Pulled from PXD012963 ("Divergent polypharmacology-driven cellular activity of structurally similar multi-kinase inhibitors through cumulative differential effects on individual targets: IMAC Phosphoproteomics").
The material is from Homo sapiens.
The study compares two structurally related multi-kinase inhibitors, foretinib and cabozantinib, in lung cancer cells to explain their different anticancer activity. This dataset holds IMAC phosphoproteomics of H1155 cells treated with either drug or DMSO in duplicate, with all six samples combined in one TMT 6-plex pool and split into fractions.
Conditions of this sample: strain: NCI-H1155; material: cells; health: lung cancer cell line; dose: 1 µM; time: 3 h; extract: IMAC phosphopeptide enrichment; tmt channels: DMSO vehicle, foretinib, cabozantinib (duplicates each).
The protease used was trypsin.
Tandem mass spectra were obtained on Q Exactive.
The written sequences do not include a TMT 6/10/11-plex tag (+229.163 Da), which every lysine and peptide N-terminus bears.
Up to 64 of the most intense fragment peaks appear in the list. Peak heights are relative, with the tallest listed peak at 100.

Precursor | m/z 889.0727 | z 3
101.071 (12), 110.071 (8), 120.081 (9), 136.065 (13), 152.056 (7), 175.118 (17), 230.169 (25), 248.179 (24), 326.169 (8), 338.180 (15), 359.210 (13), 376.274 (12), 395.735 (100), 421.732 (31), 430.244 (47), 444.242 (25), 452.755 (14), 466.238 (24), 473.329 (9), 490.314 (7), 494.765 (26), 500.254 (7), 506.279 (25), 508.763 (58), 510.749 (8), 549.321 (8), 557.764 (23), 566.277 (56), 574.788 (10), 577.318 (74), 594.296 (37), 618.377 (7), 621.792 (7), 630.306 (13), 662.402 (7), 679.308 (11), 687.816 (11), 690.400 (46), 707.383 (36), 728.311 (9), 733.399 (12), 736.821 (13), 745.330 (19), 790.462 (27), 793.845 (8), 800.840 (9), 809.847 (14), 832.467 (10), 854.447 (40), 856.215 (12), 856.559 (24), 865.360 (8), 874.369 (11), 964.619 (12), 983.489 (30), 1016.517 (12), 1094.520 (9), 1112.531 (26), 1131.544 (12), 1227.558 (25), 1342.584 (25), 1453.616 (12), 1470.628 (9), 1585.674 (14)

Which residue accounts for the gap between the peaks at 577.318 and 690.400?
The two peaks differ by 113.082; this matches leucine or isoleucine (L/I), residue mass 113.084.

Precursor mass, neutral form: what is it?
(m/z − 1.00728) × 3 = 2664.196 Da.

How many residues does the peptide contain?
19 residues.

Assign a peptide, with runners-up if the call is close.
1) EFAIM[Oxidation]NEDQDDEEFLQQYR, very strong

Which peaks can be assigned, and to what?
b3 at 577.318; b4 at 690.400; y6 at 854.447; y4 at 594.296; y5 at 707.383; y7 at 983.489; y8 at 1112.531; y9 at 1227.558; whole tag at 230.169; y10 at 1342.584; b2 at 506.279; y3 at 466.238; y1 at 175.118; y2 at 338.180; y12 at 1585.674; b1 at 359.210; immonium Q at 101.071; b8-CH4SO at 1131.544; b7-CH4SO at 1016.517; y11-NH3 at 1453.616; immonium F at 120.081; y11 at 1470.628; y8-H2O at 1094.520; a3 at 549.321; a4 at 662.402

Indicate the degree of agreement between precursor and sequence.
Calculation gives m/z 889.0690, hence an error of +4.1 ppm.

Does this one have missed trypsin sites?
It has none.

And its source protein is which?
Phosducin-like protein (PDCL, Q13371), residues 123 to 141.